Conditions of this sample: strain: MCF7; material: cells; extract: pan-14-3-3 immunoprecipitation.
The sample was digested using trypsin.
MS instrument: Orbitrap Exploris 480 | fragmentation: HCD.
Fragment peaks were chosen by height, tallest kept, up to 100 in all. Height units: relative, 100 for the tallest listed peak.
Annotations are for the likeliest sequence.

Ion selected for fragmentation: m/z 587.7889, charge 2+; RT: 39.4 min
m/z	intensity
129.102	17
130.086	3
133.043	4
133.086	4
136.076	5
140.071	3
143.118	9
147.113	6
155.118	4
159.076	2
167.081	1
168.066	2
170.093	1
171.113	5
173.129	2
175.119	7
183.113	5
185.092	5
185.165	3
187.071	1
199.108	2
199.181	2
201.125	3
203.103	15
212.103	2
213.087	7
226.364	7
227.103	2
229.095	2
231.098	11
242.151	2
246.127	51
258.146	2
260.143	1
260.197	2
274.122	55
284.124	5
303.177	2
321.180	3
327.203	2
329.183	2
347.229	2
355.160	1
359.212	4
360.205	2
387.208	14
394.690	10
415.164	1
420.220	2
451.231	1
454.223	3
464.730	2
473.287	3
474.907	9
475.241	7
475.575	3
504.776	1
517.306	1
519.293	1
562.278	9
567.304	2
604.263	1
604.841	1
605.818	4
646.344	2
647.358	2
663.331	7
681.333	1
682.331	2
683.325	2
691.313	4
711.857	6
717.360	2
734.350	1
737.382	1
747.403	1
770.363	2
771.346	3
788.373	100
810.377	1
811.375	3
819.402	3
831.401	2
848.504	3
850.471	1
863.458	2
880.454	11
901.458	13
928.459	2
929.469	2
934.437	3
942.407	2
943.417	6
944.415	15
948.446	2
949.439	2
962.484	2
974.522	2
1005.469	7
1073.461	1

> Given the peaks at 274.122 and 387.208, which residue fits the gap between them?
They sit 113.086 apart, and that matches leucine or isoleucine (L/I) (residue mass 113.084).

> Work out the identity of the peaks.
788.373 (y7) | 274.122 (b2) | 246.127 (a2) | 387.208 (b3) | 901.458 (y8) | 394.690 (y7++) | 562.278 (y5) | 143.118 (internal AV-CO) | 175.119 (y1) | 284.124 (internal PEG) | 171.113 (internal AV) | 359.212 (a3) | 133.043 (a1) | 771.346 (y7-NH3) | 770.363 (y7-H2O) | 227.103 (internal PE) | 159.076 (internal EG-CO) | 199.108 (internal PE-CO) | 187.071 (internal EG) | 451.231 (y8++) | 355.160 (internal PEGA)

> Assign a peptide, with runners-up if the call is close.
#1 C[+57.0215]LIPEGAVC[+57.0215]R [0.99]

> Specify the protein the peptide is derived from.
Non-receptor tyrosine-protein kinase TNK1 (TNK1, Q13470), residues 109 to 118.

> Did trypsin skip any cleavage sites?
No.

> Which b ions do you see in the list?
b2 and b3.

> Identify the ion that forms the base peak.
Assignment for m/z 788.373: y7, i.e. the last 7 residues (PEGAVCR), charge 1+.